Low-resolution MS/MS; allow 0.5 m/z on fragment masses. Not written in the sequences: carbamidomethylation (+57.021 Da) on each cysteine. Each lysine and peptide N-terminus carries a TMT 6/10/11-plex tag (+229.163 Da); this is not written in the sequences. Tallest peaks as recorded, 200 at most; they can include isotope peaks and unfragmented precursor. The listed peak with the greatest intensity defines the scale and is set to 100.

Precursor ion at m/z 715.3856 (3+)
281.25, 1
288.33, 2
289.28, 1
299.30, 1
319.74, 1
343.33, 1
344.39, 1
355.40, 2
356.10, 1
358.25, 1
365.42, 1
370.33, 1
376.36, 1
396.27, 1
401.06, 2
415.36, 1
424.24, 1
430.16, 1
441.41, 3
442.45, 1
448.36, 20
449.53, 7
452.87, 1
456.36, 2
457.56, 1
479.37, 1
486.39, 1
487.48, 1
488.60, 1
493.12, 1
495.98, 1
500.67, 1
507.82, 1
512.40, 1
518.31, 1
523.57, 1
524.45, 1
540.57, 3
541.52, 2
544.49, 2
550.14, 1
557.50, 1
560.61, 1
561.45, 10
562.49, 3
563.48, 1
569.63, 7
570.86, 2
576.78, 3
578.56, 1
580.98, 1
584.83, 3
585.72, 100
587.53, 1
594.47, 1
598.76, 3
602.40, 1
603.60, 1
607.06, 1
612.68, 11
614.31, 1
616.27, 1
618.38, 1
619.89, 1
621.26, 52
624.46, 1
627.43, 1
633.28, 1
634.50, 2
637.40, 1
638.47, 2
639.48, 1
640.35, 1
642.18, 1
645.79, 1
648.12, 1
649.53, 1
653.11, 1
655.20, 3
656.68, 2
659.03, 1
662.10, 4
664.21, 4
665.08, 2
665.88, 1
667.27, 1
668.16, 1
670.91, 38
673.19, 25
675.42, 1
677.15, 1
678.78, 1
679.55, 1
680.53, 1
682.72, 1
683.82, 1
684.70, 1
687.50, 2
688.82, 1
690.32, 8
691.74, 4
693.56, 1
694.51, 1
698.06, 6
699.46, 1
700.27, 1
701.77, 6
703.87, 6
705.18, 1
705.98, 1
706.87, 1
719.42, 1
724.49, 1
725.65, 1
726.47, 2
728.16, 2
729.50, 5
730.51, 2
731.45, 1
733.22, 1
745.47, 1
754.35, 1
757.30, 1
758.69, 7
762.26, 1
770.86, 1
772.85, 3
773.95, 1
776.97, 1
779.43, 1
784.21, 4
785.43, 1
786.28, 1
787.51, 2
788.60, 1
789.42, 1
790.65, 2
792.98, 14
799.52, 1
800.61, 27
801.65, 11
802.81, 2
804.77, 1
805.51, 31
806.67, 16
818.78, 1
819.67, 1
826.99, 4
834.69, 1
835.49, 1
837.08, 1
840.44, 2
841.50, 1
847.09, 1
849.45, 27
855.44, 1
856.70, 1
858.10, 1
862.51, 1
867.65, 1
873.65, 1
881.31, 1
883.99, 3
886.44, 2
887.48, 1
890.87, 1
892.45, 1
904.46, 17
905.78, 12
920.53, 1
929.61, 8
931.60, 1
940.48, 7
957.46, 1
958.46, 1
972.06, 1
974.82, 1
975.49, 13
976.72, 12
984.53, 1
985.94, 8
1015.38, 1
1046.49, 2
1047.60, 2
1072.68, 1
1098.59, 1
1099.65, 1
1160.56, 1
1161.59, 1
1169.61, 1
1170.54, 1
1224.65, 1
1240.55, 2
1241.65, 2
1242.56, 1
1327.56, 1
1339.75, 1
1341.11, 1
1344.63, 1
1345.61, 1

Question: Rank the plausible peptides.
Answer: ILICAPSNAAVDEICLR
ID confidence: 0.99

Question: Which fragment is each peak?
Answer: [(288.33, "y2"), (448.36, "y3"), (561.45, "y4"), (690.32, "y5"), (805.51, "y6"), (904.46, "y7"), (975.49, "y8"), (1046.49, "y9"), (673.19, "y12(2+)"), (456.36, "b2"), (569.63, "b3"), (729.50, "b4"), (800.61, "b5"), (585.72, "b9(2+)"), (621.26, "b10(2+)"), (728.16, "b12(2+)"), (849.45, "b14(2+)"), (985.94, "b16(2+)"), (544.49, "y4-NH3"), (787.51, "y6-H2O"), (449.53, "y3 iso1"), (562.49, "y4 iso1"), (730.51, "b4 iso1"), (788.60, "y6-H2O iso1"), (801.65, "b5 iso1"), (806.67, "y6 iso1")]

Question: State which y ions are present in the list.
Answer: y2, y3, y4, y5, y6, y7, y8, y9 and y12.

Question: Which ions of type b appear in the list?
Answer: b2, b3, b4, b5, b9, b10, b12, b14 and b16.

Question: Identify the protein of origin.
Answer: Helicase SEN1 (SEN1, Q00416), residues 1406 to 1422.

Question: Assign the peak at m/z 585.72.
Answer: For m/z 585.72, the assignment is b9(2+): the first 9 residues (ILICAPSNA), charge 2+.